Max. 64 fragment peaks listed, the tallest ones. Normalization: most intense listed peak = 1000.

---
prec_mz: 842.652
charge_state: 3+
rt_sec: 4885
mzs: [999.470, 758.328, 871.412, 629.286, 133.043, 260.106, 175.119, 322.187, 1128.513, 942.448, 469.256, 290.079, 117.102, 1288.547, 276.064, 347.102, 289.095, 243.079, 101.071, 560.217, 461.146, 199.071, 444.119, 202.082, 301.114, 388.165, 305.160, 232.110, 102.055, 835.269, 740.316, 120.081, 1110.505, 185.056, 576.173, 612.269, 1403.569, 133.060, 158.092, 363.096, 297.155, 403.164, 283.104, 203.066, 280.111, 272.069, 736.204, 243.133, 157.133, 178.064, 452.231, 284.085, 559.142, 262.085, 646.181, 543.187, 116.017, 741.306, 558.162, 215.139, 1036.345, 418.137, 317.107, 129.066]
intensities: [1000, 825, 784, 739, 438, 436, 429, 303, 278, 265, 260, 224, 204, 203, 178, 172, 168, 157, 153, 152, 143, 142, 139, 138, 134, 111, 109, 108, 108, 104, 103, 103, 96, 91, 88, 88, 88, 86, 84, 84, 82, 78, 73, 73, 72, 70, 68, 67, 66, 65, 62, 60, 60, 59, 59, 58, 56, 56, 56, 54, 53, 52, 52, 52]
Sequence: VC[Carbamidomethyl]QGDC[Carbamidomethyl]DSNSDC[Carbamidomethyl]EGALEC[Carbamidomethyl]FFR [high]
Modified residues: carbamidomethylation on C2, carbamidomethylation on C6, carbamidomethylation on C12 and carbamidomethylation on C18 | Formula: C99H148N30O40S4 | Intensity explained: 85% | Measured neutral mass: 2524.934 Da | Stretches of unproven order: V1-C2, G4-D5, C6-D7, S8-N9
Assigned peaks: {"y1": 175.119, "y2": 322.187, "y3": 469.256, "y4": 629.286, "y5": 758.328, "y6": 871.412, "y7": 942.448, "y8": 999.470, "y9": 1128.513, "y10": 1288.547, "y11": 1403.569, "b2": 260.106, "b3": 388.165, "b5": 560.217, "b7": 835.269, "b9": 1036.345, "y1-NH3": 158.092, "y2-NH3": 305.160, "y3-NH3": 452.231, "y5-H2O": 740.316, "y5-NH3": 741.306, "y9-H2O": 1110.505, "b5-NH3": 543.187, "a2": 232.110, "int. GA": 129.066, "int. DS-H2O": 185.056, "int. SN": 202.082, "int. DS": 203.066, "int. LE-CO": 215.139, "int. LE": 243.133, "int. C[Carbamidomethyl]E-CO": 262.085, "int. C[Carbamidomethyl]E-H2O": 272.069, "int. DC[Carbamidomethyl]": 276.064, "int. C[Carbamidomethyl]Q": 289.095, "int. C[Carbamidomethyl]E": 290.079, "int. QGD": 301.114, "int. DSN": 317.107, "int. C[Carbamidomethyl]EG": 347.102, "int. C[Carbamidomethyl]DS": 363.096, "int. LEC[Carbamidomethyl]": 403.164, "int. C[Carbamidomethyl]EGA": 418.137, "int. C[Carbamidomethyl]QGD": 461.146, "immonium Q": 101.071, "immonium E": 102.055, "immonium F": 120.081, "immonium C(cam)": 133.043}

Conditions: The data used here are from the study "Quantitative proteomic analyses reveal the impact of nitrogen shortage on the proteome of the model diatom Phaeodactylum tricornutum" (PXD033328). Sampled organism(s): Phaeodactylum tricornutum. Sample details: strain: Pt1 CCMP2561; material: cells; time: 7 days. Digestion was done with trypsin. Instrument: Q Exactive HF, HCD.